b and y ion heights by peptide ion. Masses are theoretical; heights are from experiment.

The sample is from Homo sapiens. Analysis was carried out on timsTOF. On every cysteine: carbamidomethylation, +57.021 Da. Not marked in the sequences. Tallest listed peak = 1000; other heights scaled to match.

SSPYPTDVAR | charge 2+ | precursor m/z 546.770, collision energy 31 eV
{272.124, 127} <b3>
{345.224, 53} <y3>
{435.187, 60} <b4>
{460.251, 67} <y4>
{561.299, 50} <y5>
{658.352, 1000} <y6>
{821.415, 113} <y7>
{918.420, 45} <b9>
{918.468, 197} <y8>

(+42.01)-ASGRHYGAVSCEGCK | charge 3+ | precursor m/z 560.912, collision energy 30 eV
{471.233, 328} <b9 2+>
{484.202, 512} <y9 2+>
{514.749, 744} <b10 2+>
{634.263, 464} <y11 2+>
{653.238, 920} <y5>
{659.286, 792} <b12 2+>
{712.314, 616} <y12 2+>
{714.332, 232} <b6>
{740.270, 208} <y6>
{740.825, 704} <y13 2+>
{784.341, 904} <y14 2+>
{839.339, 784} <y7>
{842.390, 1000} <b8>

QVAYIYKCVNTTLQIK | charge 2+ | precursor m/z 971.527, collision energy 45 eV
{228.134, 1000} <b2>
{462.235, 432} <b4>
{575.319, 544} <b5>
{738.382, 416} <b6>
{817.478, 800} <y7>
{866.477, 320} <b7>
{916.546, 256} <y8>
{1076.577, 648} <y9>
{1125.576, 232} <b9>
{1367.735, 368} <y11>
{1682.857, 384} <b14>

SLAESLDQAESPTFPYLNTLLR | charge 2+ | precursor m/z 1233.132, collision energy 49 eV
{288.203, 687} <y2>
{401.203, 575} <b4>
{401.287, 179} <y3>
{488.235, 419} <b5>
{502.335, 581} <y4>
{601.319, 508} <b6>
{616.378, 212} <y5>
{716.346, 514} <b7>
{729.462, 346} <y6>
{844.405, 598} <b8>
{892.525, 430} <y7>
{915.442, 246} <b9>
{989.578, 1000} <y8>
{1044.484, 492} <b10>
{1131.516, 844} <b11>
{1136.646, 413} <y9>
{1228.569, 374} <b12>
{1237.694, 374} <y10>
{1329.617, 357} <b13>
{1334.747, 765} <y11>
{1421.779, 676} <y12>
{1476.685, 397} <b14>
{1550.821, 129} <y13>
{1621.858, 296} <y14>

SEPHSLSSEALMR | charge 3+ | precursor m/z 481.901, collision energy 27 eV
{419.243, 718} <y3>
{451.194, 618} <b4>
{490.281, 953} <y4>
{565.785, 490} <y10 2+>
{614.311, 792} <y11 2+>
{619.323, 423} <y5>
{651.310, 221} <b6>
{706.355, 658} <y6>
{738.342, 376} <b7>
{793.387, 1000} <y7>
{825.374, 248} <b8>
{993.503, 624} <y9>
{1025.453, 174} <b10>

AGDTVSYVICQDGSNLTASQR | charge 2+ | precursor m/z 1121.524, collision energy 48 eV
{390.210, 781} <y3>
{444.209, 684} <b5>
{461.247, 790} <y4>
{531.241, 614} <b6>
{562.294, 1000} <y5>
{675.378, 316} <y6>
{694.304, 631} <b7>
{789.421, 474} <y7>
{793.373, 842} <b8>
{876.453, 728} <y8>
{906.457, 675} <b9>
{933.475, 553} <y9>
{1048.502, 456} <y10>
{1066.487, 412} <b10>
{1176.560, 912} <y11>
{1194.546, 263} <b11>
{1336.591, 316} <y12>
{1449.675, 482} <y13>
{1453.626, 368} <b14>
{1548.744, 281} <y14>

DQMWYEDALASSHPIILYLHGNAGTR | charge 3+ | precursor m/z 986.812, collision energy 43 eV
{244.093, 436} <b2>
{375.133, 974} <b3>
{494.752, 713} <y9 2+>
{551.294, 333} <y10 2+>
{561.213, 169} <b4>
{664.378, 497} <y12 2+>
{712.349, 179} <y7>
{724.276, 1000} <b5>
{825.433, 313} <y8>
{853.319, 256} <b6>
{868.466, 374} <y16 2+>
{872.885, 246} <b15 2+>
{903.984, 754} <y17 2+>
{960.526, 615} <y18 2+>
{968.345, 364} <b7>
{985.969, 374} <b17 2+>
{988.496, 533} <y9>
{996.045, 385} <y19 2+>
{1039.383, 215} <b8>
{1053.558, 297} <y20 2+>
{1101.580, 236} <y10>
{1118.079, 354} <y21 2+>
{1152.467, 318} <b9>
{1199.611, 431} <y22 2+>
{1214.664, 246} <y11>
{1223.504, 226} <b10>
{1292.651, 554} <y23 2+>
{1327.748, 236} <y12>
{1358.171, 395} <y24 2+>
{1424.801, 190} <y13>

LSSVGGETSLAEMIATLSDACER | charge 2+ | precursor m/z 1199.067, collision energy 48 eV
{650.256, 696} <y5>
{737.288, 1000} <y6>
{931.473, 600} <b10>
{951.420, 583} <y8>
{1002.510, 383} <b11>
{1022.457, 539} <y9>
{1266.582, 287} <y11>
{1395.624, 530} <y12>

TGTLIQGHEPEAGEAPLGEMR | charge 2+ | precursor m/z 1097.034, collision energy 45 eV
{671.372, 662} <b7>
{773.397, 1000} <y7>
{937.474, 987} <b9>
{959.461, 624} <y9>
{1491.707, 468} <b15>

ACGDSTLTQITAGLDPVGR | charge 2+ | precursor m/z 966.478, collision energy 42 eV
{232.140, 89} <y2>
{331.209, 204} <y3>
{404.123, 283} <b4>
{428.262, 1000} <y4>
{491.155, 109} <b5>
{543.289, 689} <y5>
{592.203, 254} <b6>
{656.373, 230} <y6>
{705.287, 624} <b7>
{713.394, 885} <y7>
{784.431, 474} <y8>
{806.335, 187} <b8>
{885.479, 985} <y9>
{934.393, 378} <b9>
{998.563, 313} <y10>
{1047.478, 354} <b10>
{1126.621, 487} <y11>
{1148.525, 115} <b11>
{1219.562, 165} <b12>
{1227.669, 545} <y12>
{1276.584, 94} <b13>
{1340.753, 59} <y13>
{1389.668, 150} <b14>
{1441.801, 96} <y14>
{1504.695, 146} <b15>
{1528.833, 191} <y15>

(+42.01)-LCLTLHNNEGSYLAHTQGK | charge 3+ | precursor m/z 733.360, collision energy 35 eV
{204.134, 1000} <y2>
{316.133, 272} <b2>
{321.172, 404} <y6 2+>
{332.193, 502} <y3>
{377.714, 455} <y7 2+>
{429.217, 291} <b3>
{433.241, 375} <y4>
{447.729, 610} <b7 2+>
{459.246, 460} <y8 2+>
{504.750, 568} <b8 2+>
{530.264, 343} <b4>
{531.272, 502} <y10 2+>
{569.271, 441} <b9 2+>
{570.299, 380} <y5>
{597.782, 343} <b10 2+>
{641.298, 357} <b11 2+>
{641.337, 432} <y6>
{643.348, 193} <b5>
{709.837, 605} <y13 2+>
{754.421, 540} <y7>
{778.366, 465} <y14 2+>
{779.372, 455} <b13 2+>
{780.407, 193} <b6>
{834.908, 596} <y15 2+>
{885.432, 282} <y16 2+>
{894.450, 183} <b7>
{917.484, 211} <y8>
{933.944, 249} <b16 2+>
{941.974, 404} <y17 2+>
{1004.516, 197} <y9>
{1008.493, 197} <b8>
{1021.989, 601} <y18 2+>
{1026.484, 272} <b18 2+>
{1061.537, 390} <y10>
{1137.536, 319} <b9>
{1190.580, 164} <y11>
{1194.557, 319} <b10>
{1281.589, 164} <b11>
{1304.623, 136} <y12>
{1444.653, 343} <b12>

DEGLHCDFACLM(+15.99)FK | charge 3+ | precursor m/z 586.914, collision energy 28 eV
{552.241, 896} <b5>
{554.301, 583} <y4>
{604.251, 771} <y9 2+>
{672.780, 681} <y10 2+>
{714.331, 569} <y5>
{757.833, 1000} <y12 2+>
{785.368, 319} <y6>
{827.299, 708} <b7>
{974.367, 604} <b8>
{1045.404, 215} <b9>

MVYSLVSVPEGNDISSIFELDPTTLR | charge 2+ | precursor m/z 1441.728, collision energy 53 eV
{394.180, 884} <b3>
{587.351, 768} <y5>
{594.296, 420} <b5>
{693.364, 739} <b6>
{702.378, 710} <y6>
{780.396, 739} <b7>
{815.462, 1000} <y7>
{879.464, 971} <b8>
{944.505, 420} <y8>
{1091.573, 753} <y9>
{1276.624, 971} <b12>
{1491.805, 449} <y13>
{1591.767, 783} <b15>

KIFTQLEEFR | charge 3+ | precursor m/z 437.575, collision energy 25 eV
{389.255, 902} <b3>
{451.230, 554} <y3>
{490.302, 1000} <b4>
{580.273, 794} <y4>
{618.361, 652} <b5>
{693.357, 598} <y5>